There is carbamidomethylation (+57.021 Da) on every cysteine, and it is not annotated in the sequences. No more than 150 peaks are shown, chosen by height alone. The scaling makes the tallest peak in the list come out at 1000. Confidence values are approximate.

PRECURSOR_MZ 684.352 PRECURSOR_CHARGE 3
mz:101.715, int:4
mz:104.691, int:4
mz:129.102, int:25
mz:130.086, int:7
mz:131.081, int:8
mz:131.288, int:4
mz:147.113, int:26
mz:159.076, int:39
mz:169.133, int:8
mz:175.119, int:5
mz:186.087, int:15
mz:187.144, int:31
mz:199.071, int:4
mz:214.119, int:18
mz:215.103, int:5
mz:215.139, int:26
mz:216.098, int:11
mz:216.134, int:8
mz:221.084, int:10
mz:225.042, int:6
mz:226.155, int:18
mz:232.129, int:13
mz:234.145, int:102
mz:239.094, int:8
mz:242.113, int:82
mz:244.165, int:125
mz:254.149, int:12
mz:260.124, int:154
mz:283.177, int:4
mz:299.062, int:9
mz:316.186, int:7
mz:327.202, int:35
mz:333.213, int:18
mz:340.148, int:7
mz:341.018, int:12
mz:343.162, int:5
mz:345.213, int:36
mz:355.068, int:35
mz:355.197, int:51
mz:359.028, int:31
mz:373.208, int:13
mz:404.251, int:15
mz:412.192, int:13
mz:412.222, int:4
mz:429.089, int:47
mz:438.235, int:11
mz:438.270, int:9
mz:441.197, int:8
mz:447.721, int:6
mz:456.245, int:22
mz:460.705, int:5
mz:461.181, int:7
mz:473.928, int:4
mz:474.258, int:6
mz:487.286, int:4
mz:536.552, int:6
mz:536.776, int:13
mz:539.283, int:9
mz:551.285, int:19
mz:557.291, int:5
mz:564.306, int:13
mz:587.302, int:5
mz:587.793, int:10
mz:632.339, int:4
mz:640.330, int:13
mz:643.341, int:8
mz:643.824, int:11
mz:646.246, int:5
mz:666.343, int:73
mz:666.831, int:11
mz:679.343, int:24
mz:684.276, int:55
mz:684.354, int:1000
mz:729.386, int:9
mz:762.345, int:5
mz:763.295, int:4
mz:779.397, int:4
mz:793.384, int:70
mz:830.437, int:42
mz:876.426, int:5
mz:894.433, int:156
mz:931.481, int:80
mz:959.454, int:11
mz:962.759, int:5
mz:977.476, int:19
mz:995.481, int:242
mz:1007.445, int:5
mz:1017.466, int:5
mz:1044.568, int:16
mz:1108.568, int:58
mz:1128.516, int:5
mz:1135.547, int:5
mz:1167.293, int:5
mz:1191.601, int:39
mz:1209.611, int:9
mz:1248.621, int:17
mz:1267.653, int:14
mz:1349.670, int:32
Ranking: no reliable match
Neutral mass: 2050.034 Da

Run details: This sample is of Nicotiana benthamiana origin. Sample conditions: material: leaf nuclear fractions and isolated Cajal bodies; extract: fluorescence-activated sorted nuclei and particles, crosslink reversed; method: label-free, Orbitrap Exploris 480, top20 HCD; pooled peak list. Proteolysis was carried out with trypsin. Peaks come from MaxQuant's processed lists, in which most multiply charged fragments are given as 1+.